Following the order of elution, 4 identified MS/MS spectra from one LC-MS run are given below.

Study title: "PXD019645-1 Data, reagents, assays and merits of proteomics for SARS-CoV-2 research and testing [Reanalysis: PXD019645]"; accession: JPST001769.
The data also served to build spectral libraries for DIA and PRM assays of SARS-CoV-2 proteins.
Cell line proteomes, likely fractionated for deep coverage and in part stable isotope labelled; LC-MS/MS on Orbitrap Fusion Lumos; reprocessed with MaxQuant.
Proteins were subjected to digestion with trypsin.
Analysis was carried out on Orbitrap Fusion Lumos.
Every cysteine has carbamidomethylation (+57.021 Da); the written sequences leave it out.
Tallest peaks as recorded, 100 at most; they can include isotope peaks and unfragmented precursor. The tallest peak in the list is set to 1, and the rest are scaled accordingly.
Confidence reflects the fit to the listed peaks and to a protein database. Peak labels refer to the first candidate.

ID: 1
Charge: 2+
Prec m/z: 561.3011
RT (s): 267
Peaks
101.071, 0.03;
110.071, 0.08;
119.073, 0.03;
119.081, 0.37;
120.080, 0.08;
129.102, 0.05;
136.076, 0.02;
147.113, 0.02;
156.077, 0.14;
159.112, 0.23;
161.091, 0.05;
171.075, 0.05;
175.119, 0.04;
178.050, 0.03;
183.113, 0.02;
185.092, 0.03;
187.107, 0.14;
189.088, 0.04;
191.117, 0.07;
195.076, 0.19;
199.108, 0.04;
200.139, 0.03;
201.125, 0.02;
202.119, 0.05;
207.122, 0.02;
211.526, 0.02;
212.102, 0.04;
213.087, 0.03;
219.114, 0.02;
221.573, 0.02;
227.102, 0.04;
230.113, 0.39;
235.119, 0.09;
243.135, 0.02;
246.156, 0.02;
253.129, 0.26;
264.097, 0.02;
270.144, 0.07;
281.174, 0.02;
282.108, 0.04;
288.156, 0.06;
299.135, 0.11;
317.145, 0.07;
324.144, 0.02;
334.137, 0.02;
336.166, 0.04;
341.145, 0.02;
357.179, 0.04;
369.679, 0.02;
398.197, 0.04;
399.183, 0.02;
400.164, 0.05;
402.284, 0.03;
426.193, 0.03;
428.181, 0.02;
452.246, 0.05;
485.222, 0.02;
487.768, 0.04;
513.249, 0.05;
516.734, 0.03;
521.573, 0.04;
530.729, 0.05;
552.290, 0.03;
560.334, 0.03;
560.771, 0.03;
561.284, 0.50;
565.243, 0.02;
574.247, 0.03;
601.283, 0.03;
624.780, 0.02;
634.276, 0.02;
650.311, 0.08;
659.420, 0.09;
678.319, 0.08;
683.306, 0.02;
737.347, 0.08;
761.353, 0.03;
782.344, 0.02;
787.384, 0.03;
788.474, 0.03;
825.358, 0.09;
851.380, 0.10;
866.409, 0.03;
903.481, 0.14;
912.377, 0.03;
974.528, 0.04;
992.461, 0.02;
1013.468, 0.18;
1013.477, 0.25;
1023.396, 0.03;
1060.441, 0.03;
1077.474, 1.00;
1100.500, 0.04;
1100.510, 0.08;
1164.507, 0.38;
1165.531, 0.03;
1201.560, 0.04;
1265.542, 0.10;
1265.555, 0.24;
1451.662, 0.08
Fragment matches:
  175.12 y1
  402.28 y3
  659.42 y6
  788.47 y7
  903.48 y8
  452.25 y8²⁺
  974.53 y9
  487.77 y9²⁺
  219.11 b2
  334.14 b3
  191.12 a2
  552.29 p-H2O²⁺
  120.08 imm. F
Top hit: FADEGTVVKR (confidence 90%)
Precursor mass error: -0.0 ppm | Explained intensity: 8% | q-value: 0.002

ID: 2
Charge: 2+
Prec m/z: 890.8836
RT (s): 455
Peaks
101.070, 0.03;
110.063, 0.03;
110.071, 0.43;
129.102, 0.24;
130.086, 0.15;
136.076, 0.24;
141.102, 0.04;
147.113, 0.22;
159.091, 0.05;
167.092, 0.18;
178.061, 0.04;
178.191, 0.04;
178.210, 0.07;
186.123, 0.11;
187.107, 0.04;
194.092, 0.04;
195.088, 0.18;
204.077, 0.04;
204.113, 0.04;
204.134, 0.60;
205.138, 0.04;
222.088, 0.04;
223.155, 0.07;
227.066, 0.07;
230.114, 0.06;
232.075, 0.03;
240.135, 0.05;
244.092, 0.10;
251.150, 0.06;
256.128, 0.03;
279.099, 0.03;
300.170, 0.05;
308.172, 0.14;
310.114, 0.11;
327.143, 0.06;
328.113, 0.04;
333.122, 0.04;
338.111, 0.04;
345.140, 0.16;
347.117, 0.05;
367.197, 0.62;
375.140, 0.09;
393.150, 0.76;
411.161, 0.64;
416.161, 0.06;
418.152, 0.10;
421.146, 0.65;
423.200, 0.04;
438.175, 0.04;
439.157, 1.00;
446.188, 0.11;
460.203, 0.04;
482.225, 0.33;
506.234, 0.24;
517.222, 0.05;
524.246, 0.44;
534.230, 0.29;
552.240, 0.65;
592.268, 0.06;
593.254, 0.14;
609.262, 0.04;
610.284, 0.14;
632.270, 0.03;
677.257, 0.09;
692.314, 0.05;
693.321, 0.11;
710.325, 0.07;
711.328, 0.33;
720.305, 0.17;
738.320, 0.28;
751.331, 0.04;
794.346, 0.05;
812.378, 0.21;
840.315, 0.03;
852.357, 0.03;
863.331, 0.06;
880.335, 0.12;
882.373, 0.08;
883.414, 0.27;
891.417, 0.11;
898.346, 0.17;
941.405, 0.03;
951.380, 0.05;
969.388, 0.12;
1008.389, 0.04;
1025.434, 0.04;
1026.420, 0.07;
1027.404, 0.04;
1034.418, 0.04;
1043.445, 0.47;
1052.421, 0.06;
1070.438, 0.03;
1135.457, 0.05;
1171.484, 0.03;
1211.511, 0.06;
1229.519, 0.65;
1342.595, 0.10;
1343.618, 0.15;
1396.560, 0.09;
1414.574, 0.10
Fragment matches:
  147.11 y1
  204.13 y2
  367.20 y3
  482.23 y4
  610.28 y5
  711.33 y6
  812.38 y7
  883.41 y8
  1043.45 y9
  1229.52 y10
  439.16 b4
  552.24 b5
  738.32 b6
  898.35 b7
  969.39 b8
  1070.44 b9
  1171.48 b10
  1414.57 b12
  129.10 y1-H2O
  130.09 y1-NH3
  186.12 y2-H2O
  187.11 y2-NH3
  592.27 y5-H2O
  593.25 y5-NH3
  693.32 y6-H2O
  1025.43 y9-H2O
  1026.42 y9-NH3
  1211.51 y10-H2O
  227.07 b2-H2O
  421.15 b4-H2O
  534.23 b5-H2O
  720.31 b6-H2O
  880.34 b7-H2O
  951.38 b8-H2O
  1052.42 b9-H2O
  1396.56 b12-H2O
  411.16 a4
  524.25 a5
  710.33 a6
  882.37 p-NH3²⁺
  167.09 int. GH-CO
  195.09 int. GH
  223.16 int. HL-CO
  230.11 int. TQ
  232.08 int. CA
  244.09 int. QD
  251.15 int. HL
  279.10 int. DY
  300.17 int. LW
  308.17 int. GHL
  310.11 int. DGH
  333.12 int. CAT
  345.14 int. TQD
  347.12 int. WC
  418.15 int. WCA
  423.20 int. DGHL
  446.19 int. TTQD
  460.20 int. LWC
  101.07 imm. Q
  110.07 imm. H
  136.08 imm. Y
  159.09 imm. W
  205.14 y2 iso1
Top hit: EDGHLWCATTQDYGK (confidence 99%)
Precursor mass error: +0.2 ppm | Explained intensity: 81% | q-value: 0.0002

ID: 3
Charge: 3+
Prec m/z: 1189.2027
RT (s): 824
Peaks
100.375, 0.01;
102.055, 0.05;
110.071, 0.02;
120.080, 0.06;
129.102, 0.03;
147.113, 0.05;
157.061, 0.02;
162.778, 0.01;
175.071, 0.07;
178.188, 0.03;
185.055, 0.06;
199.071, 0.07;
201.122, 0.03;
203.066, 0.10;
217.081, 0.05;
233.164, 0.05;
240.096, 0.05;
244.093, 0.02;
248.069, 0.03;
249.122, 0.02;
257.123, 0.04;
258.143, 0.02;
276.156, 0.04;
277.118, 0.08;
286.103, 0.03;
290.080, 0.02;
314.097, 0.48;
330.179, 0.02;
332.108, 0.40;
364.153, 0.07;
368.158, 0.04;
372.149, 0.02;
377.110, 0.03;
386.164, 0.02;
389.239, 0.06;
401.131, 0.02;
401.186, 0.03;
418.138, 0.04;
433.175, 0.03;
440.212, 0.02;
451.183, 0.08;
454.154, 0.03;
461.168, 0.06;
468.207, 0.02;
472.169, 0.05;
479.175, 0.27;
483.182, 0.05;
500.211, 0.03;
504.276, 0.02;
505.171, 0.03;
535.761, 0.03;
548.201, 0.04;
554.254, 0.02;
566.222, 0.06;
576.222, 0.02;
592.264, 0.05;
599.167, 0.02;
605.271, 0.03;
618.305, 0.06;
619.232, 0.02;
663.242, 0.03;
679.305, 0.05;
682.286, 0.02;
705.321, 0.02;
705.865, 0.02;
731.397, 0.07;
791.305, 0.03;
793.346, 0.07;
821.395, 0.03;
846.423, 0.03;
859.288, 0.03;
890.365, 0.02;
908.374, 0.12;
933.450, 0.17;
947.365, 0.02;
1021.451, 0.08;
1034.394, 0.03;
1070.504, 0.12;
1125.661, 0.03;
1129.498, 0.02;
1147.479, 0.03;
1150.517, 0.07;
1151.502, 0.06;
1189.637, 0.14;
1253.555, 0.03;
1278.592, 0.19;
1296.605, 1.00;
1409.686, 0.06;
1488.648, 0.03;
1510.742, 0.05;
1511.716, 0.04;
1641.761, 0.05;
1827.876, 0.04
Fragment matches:
  147.11 y1
  276.16 y2
  389.24 y3
  504.28 y4
  618.31 y5
  731.40 y6
  846.42 y7
  933.45 y8
  1070.50 y9
  535.76 y9²⁺
  1296.61 y11
  1409.69 y12
  1510.74 y13
  1641.76 y14
  821.40 y14²⁺
  1827.88 y16
  203.07 b2
  332.11 b3
  479.18 b4
  592.26 b5
  679.31 b6
  129.10 y1-H2O
  258.14 y2-H2O
  1278.59 y11-H2O
  185.06 b2-H2O
  314.10 b3-H2O
  461.17 b4-H2O
  175.07 a2
  451.18 a4
  199.07 int. SE-H2O
  201.12 int. IS
  217.08 int. SE
  244.09 int. QD
  248.07 int. SC
  249.12 int. EF-CO
  257.12 int. QQ
  277.12 int. EF
  290.08 int. CE
  368.16 int. EQQ-H2O
  372.15 int. QQD
  377.11 int. SCE
  386.16 int. EQQ
  418.14 int. CEQ
  500.21 int. QQQD
  505.17 int. SCEQ
  566.22 int. PEHSD
  102.06 imm. E
  110.07 imm. H
  120.08 imm. F
Top hit: DSEFISASCEQQQDISVMTIPEHSDINDLEK (confidence 99%)
Precursor mass error: -0.3 ppm | Explained intensity: 73% | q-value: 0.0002

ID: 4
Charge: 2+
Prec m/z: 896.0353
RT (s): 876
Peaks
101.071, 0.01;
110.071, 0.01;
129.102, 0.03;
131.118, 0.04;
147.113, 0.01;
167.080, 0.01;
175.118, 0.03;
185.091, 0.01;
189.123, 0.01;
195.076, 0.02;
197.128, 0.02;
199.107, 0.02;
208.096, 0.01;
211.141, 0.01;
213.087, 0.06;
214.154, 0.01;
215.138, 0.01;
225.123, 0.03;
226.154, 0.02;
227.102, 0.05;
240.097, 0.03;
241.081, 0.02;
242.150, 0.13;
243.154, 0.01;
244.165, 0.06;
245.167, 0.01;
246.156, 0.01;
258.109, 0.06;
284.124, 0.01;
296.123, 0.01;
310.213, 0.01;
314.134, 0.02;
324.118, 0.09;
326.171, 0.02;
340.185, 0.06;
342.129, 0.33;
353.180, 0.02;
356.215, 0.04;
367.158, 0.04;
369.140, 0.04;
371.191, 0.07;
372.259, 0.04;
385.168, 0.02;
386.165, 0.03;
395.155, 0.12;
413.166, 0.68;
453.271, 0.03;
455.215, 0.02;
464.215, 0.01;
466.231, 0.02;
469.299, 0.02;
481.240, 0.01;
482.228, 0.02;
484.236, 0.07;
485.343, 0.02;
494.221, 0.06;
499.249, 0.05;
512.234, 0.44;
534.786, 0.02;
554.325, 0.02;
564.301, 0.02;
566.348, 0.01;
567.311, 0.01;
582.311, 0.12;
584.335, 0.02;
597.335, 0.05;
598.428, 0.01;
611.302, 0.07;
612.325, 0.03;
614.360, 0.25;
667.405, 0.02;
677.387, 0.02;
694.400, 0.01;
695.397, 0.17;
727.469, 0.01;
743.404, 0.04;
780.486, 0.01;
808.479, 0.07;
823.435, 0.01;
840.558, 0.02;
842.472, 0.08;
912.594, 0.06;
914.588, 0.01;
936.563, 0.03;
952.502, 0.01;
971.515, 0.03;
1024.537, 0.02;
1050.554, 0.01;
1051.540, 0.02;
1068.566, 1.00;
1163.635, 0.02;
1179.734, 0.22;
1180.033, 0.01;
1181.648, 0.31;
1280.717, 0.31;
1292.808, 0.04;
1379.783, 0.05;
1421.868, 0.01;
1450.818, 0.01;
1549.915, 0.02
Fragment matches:
  147.11 y1
  244.17 y2
  372.26 y3
  485.34 y4
  598.43 y5
  727.47 y6
  840.56 y7
  1179.73 y10
  1292.81 y11
  1549.92 y13
  242.15 b2
  371.19 b3
  499.25 b4
  129.10 y1-H2O
  226.15 y2-H2O
  225.12 b2-NH3
  353.18 b3-H2O
  481.24 b4-H2O
  482.23 b4-NH3
  214.15 a2
  101.07 imm. Q
  243.15 b2 iso1
  245.17 y2 iso1
Top hit: LQEQLPELLEIIKPK (confidence 90%)
Precursor mass error: +0.4 ppm | Explained intensity: 14% | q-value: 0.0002